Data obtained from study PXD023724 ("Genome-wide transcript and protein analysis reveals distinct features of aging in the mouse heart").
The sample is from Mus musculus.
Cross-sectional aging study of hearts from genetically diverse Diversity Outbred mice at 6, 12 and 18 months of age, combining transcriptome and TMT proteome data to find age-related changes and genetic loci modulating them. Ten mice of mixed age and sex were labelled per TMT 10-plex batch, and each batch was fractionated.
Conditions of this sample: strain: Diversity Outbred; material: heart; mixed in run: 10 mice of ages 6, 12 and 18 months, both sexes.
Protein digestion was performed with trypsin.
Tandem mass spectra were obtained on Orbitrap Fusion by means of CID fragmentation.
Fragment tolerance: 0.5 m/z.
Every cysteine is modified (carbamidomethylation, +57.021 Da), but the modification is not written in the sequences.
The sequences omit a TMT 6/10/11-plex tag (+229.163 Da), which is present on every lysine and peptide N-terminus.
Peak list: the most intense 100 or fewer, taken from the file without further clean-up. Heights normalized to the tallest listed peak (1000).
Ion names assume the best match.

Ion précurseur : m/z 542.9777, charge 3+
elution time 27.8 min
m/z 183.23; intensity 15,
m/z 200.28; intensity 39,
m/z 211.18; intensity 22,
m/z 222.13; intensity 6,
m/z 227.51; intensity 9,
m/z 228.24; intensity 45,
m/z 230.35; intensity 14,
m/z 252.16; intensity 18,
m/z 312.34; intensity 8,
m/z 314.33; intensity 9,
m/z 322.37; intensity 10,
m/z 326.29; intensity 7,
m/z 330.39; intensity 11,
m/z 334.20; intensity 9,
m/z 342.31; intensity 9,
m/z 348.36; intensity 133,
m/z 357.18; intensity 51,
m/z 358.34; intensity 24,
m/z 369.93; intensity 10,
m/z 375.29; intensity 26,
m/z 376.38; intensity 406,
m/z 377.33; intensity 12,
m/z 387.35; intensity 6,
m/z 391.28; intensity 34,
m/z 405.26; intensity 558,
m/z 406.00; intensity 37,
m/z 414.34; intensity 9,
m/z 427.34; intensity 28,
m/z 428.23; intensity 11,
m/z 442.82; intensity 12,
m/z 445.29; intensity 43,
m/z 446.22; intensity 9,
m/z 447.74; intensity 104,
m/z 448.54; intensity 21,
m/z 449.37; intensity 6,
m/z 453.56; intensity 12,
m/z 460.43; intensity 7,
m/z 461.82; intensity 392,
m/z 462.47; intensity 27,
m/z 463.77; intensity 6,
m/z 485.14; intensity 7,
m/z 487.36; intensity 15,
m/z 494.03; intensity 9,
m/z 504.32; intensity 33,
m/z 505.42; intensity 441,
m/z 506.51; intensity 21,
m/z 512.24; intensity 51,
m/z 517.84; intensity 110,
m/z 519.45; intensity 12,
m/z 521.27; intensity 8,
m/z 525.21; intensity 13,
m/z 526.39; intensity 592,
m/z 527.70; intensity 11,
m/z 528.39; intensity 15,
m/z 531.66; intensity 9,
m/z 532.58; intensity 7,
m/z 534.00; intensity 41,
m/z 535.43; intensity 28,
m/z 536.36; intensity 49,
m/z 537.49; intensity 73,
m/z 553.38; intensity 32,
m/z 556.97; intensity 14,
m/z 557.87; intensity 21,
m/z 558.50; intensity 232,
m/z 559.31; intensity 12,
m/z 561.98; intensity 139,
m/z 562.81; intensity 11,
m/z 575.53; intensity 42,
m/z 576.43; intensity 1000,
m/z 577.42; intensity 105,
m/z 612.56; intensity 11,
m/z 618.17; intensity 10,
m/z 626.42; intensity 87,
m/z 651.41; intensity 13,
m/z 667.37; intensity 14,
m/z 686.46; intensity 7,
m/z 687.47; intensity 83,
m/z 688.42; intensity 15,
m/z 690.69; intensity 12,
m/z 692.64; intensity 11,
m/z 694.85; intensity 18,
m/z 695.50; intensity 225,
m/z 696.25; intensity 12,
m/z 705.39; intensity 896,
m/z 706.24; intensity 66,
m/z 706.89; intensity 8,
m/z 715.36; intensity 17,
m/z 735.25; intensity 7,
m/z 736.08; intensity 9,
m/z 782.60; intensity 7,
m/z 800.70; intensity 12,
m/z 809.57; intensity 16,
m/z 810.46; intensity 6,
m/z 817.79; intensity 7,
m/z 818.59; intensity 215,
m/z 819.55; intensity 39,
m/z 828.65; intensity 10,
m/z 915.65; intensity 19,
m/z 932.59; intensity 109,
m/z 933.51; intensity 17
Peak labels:
348.36: b4 2+
376.38: y1
377.33: y1 isotope
405.26: b5 2+
427.34: b2-H2O
428.23: b2-H2O isotope
445.29: b2
446.22: b2 isotope
461.82: b6 2+
505.42: y2
506.51: y2 isotope
526.39: b7 2+
535.43: y7 2+
558.50: b3
559.31: b3 isotope
561.98: b8 2+
576.43: y3
577.42: y3 isotope
626.42: b9 2+ or y9-H2O 2+
687.47: y4-H2O
688.42: y4-H2O isotope
695.50: b4
705.39: y4
706.24: y4 isotope
818.59: y5
819.55: y5 isotope
932.59: y6
933.51: y6 isotope
Hits:
1) QSIHNLEAEK	very strong, 99%
Modified residues: only the fixed ones; Molecular formula: C65[13C]8H121N17[15N]2O22; Calculated monoisotopic mass: 1625.9143 Da; Precursor mass error: -1.8 ppm; Matched intensity: 80%; Backbone bonds with an ion: 8 of 9; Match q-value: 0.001; Organism: Mus musculus; Termini: one end was not made by the enzyme; Order taken from the database: Q1-S2